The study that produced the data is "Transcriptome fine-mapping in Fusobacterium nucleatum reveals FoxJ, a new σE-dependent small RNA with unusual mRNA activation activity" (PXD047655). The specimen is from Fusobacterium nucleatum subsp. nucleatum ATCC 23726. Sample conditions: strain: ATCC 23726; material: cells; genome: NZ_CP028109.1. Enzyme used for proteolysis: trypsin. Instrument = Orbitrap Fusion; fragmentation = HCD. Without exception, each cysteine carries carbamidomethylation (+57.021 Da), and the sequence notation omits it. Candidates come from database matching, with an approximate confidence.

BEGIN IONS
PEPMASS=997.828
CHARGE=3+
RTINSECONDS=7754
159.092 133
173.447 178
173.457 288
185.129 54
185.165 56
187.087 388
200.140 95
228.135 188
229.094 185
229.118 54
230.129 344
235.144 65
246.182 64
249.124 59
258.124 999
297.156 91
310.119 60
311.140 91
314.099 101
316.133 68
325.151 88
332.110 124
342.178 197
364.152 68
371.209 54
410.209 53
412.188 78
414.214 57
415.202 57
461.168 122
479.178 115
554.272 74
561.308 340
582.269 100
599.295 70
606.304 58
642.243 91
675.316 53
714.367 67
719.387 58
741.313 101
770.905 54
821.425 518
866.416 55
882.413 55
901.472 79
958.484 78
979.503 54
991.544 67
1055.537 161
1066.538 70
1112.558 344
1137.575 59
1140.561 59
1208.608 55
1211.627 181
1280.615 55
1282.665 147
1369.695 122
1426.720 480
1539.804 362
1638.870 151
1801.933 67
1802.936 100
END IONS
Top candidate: AWINNIDDTFYVLGSAVGPHPYPSMVK (confident, 99%)
Elemental formula: C139H203N33O39S
Theoretical neutral mass: 2990.4637 Da
Matched intensity: 74%
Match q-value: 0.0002
From protein: Tryptophan synthase beta chain (trpB, D5R9Y6)
Protein positions: 201-227
Precursor neutral mass: 2990.462 Da
Peaks accounted for: 258.124 b(2); 821.425 y(7); 1426.720 y(14); 1539.804 y(15); 230.129 a(2); 1112.558 y(10); 561.308 y(5); 342.178 int. INN; 228.135 int. IN; 229.094 int. NN; 1211.627 y(11); 1055.537 y(9); 1638.870 y(16); 1282.665 y(12); 159.092 imm. W; 332.110 int. DDT; 1369.695 y(13); 479.178 int. DDTF; 314.099 int. DDT-H2O; 582.269 b(5)-NH3; 1802.936 y(17) iso1; 200.140 int. IN-CO; 311.140 int. FY; 901.472 y(17)++; 412.188 int. TFY; 958.484 y(8); 599.295 b(5); 364.152 int. DTF; 316.133 int. PSM; 1801.933 y(17); 246.182 y(2); 1140.561 y(21)++; 249.124 int. TF; 414.214 int. WIN; 415.202 int. PSMV; 371.209 b(3); 229.118 int. ID; 675.316 int. PYPSMV; 410.209 int. FYV